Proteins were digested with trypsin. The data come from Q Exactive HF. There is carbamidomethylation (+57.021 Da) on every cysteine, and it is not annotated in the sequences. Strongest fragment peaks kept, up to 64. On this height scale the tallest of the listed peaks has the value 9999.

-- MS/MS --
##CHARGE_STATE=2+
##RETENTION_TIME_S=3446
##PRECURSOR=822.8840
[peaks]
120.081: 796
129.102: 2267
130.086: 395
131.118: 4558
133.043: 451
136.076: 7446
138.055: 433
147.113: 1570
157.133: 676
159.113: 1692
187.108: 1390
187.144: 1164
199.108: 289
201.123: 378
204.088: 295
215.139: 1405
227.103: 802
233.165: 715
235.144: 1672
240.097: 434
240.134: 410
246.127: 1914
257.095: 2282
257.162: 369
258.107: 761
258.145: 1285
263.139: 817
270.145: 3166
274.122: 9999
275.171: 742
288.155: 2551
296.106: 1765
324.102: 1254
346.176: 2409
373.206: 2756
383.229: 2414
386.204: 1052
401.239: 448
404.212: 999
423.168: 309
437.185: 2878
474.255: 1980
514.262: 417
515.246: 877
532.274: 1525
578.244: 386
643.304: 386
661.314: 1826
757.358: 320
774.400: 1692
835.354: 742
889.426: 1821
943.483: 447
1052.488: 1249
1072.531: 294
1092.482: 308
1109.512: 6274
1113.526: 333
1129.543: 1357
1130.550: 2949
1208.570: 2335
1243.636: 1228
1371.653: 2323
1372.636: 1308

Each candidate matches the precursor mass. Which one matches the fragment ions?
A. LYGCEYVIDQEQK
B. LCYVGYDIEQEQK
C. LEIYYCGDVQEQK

B - LCYVGYDIEQEQK. Compare the matched b and y ions: 4 for A, 13 for B and 4 for C.

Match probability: 99%
Explained peaks:
mz,ion
274.122,b2
136.076,immonium Y
1109.512,y9
437.185,b3
1208.570,y10
1371.653,y11
129.102,y1-H2O
246.127,a2
661.314,y5
889.426,y7
296.106,int CY-CO
774.400,y6
235.144,int YV-CO
147.113,y1
532.274,y4
258.145,y2-NH3
324.102,int CY
1052.488,y8
386.204,y3-H2O
404.212,y3
515.246,y4-NH3
263.139,int YV
258.107,int EQ
275.171,y2
133.043,immonium C(cam)
240.097,int EQ-H2O
514.262,y4-H2O
130.086,y1-NH3
643.304,y5-H2O
257.162,y2-H2O
423.168,int CYV
1092.482,y9-NH3
Another precursor seems to contribute: SVTLLGENNQITPEK (2+, m/z 821.93): b2 187.108, b3 288.155, y3 373.206, b4 401.239, y4 474.255, y8 943.483, y9 1072.531, y10 1129.543